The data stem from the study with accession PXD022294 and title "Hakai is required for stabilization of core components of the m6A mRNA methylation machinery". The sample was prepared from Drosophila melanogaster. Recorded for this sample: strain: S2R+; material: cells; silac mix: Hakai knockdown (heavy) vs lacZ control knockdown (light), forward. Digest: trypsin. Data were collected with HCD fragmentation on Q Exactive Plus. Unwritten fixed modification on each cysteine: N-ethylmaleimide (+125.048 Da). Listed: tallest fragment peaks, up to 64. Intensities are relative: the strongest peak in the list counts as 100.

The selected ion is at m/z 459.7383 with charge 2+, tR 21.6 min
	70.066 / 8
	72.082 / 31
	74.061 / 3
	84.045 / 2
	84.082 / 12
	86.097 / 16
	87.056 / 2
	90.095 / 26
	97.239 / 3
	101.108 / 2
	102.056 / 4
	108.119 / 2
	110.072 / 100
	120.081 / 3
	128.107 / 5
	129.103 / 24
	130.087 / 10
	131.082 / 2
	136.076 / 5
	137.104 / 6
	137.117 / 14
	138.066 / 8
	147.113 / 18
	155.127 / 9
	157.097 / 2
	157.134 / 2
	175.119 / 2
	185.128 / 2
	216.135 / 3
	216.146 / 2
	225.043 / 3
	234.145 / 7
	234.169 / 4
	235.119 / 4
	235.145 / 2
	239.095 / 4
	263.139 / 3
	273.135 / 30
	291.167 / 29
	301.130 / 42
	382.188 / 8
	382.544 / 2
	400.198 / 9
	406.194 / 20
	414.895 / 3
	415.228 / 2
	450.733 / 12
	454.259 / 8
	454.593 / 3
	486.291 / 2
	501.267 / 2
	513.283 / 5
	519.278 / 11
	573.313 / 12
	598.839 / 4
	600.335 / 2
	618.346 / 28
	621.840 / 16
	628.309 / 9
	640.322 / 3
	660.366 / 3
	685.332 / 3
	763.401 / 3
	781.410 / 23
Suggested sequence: HYVLN[+0.9840]GSK (confident)
Formula: C41H63N11O13 | Theoretical neutral mass: 917.4607 Da | Precursor error: +1.5 ppm | Bonds covered: 7 of 7 | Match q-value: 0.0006 | Measured neutral mass: 917.462 Da
Ions assigned: 147.11 y1; 234.15 y2; 291.17 y3; 406.19 y4; 519.28 y5; 618.35 y6; 781.41 y7; 301.13 b2; 400.20 b3; 513.28 b4; 628.31 b5; 685.33 b6; 129.10 y1-H2O; 130.09 y1-NH3; 216.14 y2-H2O; 501.27 y5-H2O; 600.34 y6-H2O; 763.40 y7-H2O; 382.19 b3-H2O; 273.14 a2; 450.73 precursor-H2O++; 235.15 internal YV-CO; 263.14 internal YV; 72.08 immonium V; 84.08 immonium K-NH3; 86.10 immonium L/I; 101.11 immonium K; 110.07 immonium H; 136.08 immonium Y